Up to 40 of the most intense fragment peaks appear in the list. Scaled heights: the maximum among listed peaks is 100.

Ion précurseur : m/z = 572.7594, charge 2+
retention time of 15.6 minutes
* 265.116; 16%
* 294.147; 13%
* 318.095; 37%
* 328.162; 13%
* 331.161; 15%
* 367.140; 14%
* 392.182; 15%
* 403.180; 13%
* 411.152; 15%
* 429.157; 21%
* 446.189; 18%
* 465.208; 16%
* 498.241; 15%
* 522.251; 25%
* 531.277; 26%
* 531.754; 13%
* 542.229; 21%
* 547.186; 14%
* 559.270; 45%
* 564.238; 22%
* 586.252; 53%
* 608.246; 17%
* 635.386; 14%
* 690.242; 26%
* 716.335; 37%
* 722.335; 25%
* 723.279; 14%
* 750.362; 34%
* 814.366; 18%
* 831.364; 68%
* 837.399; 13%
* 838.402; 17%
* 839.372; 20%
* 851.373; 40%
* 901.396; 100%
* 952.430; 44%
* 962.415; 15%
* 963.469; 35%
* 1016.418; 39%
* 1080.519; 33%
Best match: KDSDIYEM[Oxidation]K
Confidence: 99%
Monoisotopic mass: 1143.5118 Da | Error: -6.6 ppm | Intensity explained: 56% | Bond coverage: 7 of 8 | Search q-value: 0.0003
Peak annotations: 294.147 -> y2+, 586.252 -> y4+, 814.366 -> y6+, 901.396 -> y7+, 1016.418 -> y8+, 331.161 -> b3+, 446.189 -> b4+, 559.270 -> b5+, 722.335 -> b6+, 851.373 -> b7+, 522.251 -> y4-CH4SO+, 750.362 -> y6-CH4SO+, 837.399 -> y7-CH4SO+, 952.430 -> y8-CH4SO+, 429.157 -> b4-NH3+, 531.277 -> a5+, 318.095 -> internal DSD, 392.182 -> internal DIY

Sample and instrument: Peptides were produced with trypsin as the protease. Instrument for these spectra: timsTOF Pro.